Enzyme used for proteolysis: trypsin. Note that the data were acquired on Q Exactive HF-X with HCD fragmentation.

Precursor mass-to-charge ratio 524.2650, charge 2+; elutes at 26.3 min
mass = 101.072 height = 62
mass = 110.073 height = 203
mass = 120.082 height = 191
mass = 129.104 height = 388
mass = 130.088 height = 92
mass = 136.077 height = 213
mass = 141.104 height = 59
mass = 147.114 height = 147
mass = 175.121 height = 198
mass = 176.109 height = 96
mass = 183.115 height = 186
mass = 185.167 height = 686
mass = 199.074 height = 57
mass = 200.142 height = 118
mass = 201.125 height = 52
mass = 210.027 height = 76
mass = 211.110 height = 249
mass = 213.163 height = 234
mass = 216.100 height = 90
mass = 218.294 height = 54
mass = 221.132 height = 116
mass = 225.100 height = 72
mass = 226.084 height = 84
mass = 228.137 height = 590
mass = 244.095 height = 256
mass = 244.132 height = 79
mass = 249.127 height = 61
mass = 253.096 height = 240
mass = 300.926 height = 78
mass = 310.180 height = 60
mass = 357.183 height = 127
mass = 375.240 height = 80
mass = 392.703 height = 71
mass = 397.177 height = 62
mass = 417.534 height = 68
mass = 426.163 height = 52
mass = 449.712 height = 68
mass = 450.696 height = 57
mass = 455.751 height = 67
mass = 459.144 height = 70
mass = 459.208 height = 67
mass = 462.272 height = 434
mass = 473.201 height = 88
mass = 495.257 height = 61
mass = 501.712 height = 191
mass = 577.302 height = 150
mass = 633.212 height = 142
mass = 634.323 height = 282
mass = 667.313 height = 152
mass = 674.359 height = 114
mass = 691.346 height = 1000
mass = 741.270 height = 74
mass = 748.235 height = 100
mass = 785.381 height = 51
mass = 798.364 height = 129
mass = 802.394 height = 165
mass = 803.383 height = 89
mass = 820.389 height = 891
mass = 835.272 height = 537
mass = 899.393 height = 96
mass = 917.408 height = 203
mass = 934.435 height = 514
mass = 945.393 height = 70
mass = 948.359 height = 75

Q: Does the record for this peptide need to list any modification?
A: Nope.

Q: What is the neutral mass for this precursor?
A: (m/z − 1.00728) × 2 = 1046.515 Da.

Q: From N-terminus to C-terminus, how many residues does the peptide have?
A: Residues: 10.

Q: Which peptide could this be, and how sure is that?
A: INEGGDSSIR (prob. 0.99)

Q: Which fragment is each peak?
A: 175.121 is y1; 183.115 is SI-H2O internal; 200.142 is a2; 201.125 is SI internal; 211.110 is b2-NH3; 216.100 is NE-CO internal; 226.084 is NE-H2O internal; 228.137 is b2; 244.095 is NE internal; 357.183 is b3; 375.240 is y3; 397.177 is b4-NH3; 459.208 is y9-NH3++; 462.272 is y4; 577.302 is y5; 634.323 is y6; 691.346 is y7; 820.389 is y8; 917.408 is y9-NH3; 934.435 is y9

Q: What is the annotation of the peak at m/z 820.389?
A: The peak at m/z 820.389 belongs to y8, i.e. the last 8 residues (EGGDSSIR), charge 1+.

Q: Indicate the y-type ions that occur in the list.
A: y1, y3, y4, y5, y6, y7, y8 and y9.

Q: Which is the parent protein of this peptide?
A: GNAT family N-acetyltransferase (KII88_07515, A0AB35G138, Leuconostoc gelidum), residues 153 to 162; it is shared, with other genes numbering 2.